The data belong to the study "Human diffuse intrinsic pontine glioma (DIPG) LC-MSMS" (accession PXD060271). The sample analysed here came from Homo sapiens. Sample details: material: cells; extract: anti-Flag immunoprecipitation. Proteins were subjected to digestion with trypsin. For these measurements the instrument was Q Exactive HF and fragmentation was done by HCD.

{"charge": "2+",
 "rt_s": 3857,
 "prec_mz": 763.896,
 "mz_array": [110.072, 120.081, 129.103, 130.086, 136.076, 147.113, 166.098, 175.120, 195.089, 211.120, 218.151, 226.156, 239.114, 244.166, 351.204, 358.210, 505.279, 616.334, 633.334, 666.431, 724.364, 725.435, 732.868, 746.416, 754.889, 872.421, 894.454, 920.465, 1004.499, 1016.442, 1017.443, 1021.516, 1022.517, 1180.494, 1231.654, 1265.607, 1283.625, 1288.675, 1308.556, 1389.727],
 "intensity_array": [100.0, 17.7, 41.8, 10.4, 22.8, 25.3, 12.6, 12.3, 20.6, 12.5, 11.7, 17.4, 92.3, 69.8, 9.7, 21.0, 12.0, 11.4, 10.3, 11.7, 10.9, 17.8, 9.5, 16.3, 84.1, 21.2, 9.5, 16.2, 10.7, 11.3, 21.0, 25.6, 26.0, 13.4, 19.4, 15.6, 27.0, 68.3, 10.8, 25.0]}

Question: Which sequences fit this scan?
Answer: HTGPITC(pam)LQFNPK
Match probability: 0.90

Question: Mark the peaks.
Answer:
m/z 110.072: immonium H
m/z 120.081: immonium F
m/z 129.103: y1-H2O
m/z 130.086: y1-NH3
m/z 147.113: y1
m/z 211.120: a2
m/z 226.156: y2-H2O
m/z 239.114: b2
m/z 244.166: y2
m/z 358.210: y3
m/z 505.279: y4
m/z 616.334: y10++
m/z 633.334: y5
m/z 746.416: y6
m/z 754.889: p-H2O++
m/z 894.454: b8
m/z 920.465: y7
m/z 1004.499: b9-H2O
m/z 1021.516: y8
m/z 1022.517: b9
m/z 1231.654: y10
m/z 1265.607: b11-H2O
m/z 1283.625: b11
m/z 1288.675: y11
m/z 1389.727: y12

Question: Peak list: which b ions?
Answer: b2, b8, b9 and b11.

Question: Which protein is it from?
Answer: WD repeat-containing protein 82 (WDR82, Q6UXN9), residues 281 to 293.